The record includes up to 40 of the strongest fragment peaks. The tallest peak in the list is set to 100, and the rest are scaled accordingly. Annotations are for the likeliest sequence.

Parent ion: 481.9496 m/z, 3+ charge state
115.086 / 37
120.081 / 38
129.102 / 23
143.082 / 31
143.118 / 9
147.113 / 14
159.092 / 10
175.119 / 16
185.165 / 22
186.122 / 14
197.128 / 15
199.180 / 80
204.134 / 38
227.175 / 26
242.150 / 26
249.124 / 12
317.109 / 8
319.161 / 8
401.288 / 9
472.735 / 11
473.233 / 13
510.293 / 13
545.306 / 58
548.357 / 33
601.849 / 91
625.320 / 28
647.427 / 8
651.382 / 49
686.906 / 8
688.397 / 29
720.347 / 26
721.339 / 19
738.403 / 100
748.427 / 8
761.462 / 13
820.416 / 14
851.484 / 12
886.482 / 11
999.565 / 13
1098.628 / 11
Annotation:
147.113 y1
204.134 y2
319.161 y3
820.416 y8
545.306 y10^2
601.849 y11^2
651.382 y12^2
686.906 y13^2
143.082 b2
242.150 b3
129.102 y1-18
186.122 y2-18
761.462 b8-17
115.086 a2
199.180 internal-IL-28
227.175 internal-IL
120.081 imm(F)
Top candidate: AAVILRPGLSFDGK
Reliability: near certain, 99%
Runners-up: -
Theoretical neutral mass: 1442.8245 Da | Precursor error: +1.7 ppm | Bond coverage: 8 of 13 | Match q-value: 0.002 | Measured neutral mass: 1442.827 Da | Specificity: one end was not made by the enzyme | Order not fixed by the main ion series: L5-R6, P7-F11

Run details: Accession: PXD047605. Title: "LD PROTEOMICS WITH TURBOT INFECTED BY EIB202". The sample was taken from Scophthalmus maximus. Sample conditions: material: liver lipid droplets; time: 48 hours post-injection; treatment: PBS injection (control). The protease used was trypsin. Setup: Q Exactive HF, HCD.